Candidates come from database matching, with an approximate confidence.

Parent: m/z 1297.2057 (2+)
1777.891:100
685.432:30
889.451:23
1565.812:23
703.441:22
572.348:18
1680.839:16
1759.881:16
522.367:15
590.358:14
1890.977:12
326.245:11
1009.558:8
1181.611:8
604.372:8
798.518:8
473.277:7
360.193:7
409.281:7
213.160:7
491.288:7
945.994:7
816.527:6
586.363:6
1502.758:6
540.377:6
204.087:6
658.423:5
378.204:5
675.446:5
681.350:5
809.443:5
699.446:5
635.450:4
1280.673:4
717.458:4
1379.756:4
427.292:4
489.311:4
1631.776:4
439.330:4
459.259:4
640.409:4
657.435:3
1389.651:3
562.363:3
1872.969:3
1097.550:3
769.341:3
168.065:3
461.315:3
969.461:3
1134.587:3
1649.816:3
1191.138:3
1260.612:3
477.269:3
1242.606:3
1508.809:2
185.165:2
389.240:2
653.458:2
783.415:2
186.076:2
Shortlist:
1. LVLYTILPN(deam)GEVVGDTVKYEIEK, 99%
Mods: deamidation on N9
Chemical formula: C120H193N25O38
Precursor mass error: +1.2 ppm
Bond coverage: 15 of 22
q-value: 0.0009
Source protein: Alpha-2-macroglobulin-P (A2m, Q6GQT1)
Location: 546-568
Protein's organism: Mus musculus
Measured neutral mass: 2592.397 Da
Order not shown by the fragments: L1-V2, G10-E11, G14-D15, T16-V17, Y19-E20, I21-K23
Labelled peaks: 1777.891: y16; 685.432: b6-18; 889.451: y16^2; 1565.812: y14; 703.441: b6; 572.348: b5-18; 1680.839: y15; 1759.881: y16-18; 590.358: b5; 1890.977: y17; 326.245: b3; 1009.558: y8; 1181.611: y10; 798.518: b7-18; 360.193: internal-LYT-18; 213.160: b2; 491.288: internal-LYTI; 945.994: y17^2; 816.527: b7; 378.204: internal-LYT; 675.446: a6; 681.350: y5; 809.443: y6; 1280.673: y11; 1379.756: y12; 489.311: b4; 562.363: a5; 1872.969: y17-18; 461.315: a4; 1134.587: y20^2; 1191.138: y21^2; 477.269: internal-VLYT; 185.165: a2; 389.240: y3; 783.415: y14^2

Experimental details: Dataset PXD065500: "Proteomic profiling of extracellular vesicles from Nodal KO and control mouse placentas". Sample organism: Mus musculus. Recorded for this sample: material: placental extracellular vesicles; time: embryonic day 10.5; extract: size exclusion chromatography EVs, gel band. Cleavage enzyme: trypsin. What were the spectra measured on? Orbitrap Fusion.